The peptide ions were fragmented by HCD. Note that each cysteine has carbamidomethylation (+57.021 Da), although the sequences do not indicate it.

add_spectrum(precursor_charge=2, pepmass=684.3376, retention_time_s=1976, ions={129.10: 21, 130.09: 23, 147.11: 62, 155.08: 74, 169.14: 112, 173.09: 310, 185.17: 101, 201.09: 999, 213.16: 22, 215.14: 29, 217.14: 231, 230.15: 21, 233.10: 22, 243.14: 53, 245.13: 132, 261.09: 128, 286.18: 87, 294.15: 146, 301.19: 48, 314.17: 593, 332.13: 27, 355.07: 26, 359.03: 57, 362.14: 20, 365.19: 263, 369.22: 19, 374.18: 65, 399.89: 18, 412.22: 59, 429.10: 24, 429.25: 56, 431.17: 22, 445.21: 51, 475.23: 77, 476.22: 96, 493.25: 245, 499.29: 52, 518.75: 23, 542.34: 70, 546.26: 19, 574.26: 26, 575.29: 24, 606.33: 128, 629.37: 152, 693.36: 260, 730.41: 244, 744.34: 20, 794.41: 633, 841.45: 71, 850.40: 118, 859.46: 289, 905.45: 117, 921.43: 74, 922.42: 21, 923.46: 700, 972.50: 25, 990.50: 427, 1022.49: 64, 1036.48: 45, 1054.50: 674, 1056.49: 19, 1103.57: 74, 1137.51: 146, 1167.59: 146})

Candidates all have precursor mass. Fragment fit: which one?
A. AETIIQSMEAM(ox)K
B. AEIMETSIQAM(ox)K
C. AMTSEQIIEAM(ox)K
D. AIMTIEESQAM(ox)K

Option B.

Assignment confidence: 99%
Labelled peaks: y1-H2O = 129.10 | y1-NH3 = 130.09 | y1 = 147.11 | a2 = 173.09 | b2 = 201.09 | int(EI-CO) = 215.14 | int(IM-CO) = 217.14 | y2-CH4SO = 230.15 | int(ME-CO) = 233.10 | int(EI) = 243.14 | int(IM) = 245.13 | int(ME) = 261.09 | a3 = 286.18 | y2 = 294.15 | y3-CH4SO = 301.19 | b3 = 314.17 | int(MET) = 362.14 | y3 = 365.19 | int(EIM) = 374.18 | y4-CH4SO = 429.25 | b4 = 445.21 | y4-NH3 = 476.22 | y4 = 493.25 | y9-H2O 2+ = 518.75 | y5-CH4SO = 542.34 | a5 = 546.26 | b5 = 574.26 | y10-H2O 2+ = 575.29 | y5 = 606.33 | y6-CH4SO = 629.37 | y6 = 693.36 | y7-CH4SO = 730.41 | y7 = 794.41 | y8-CH4SO = 859.46 | y8-H2O = 905.45 | y8 = 923.46 | y9-CH4SO = 990.50 | y9 = 1054.50 | y10 = 1167.59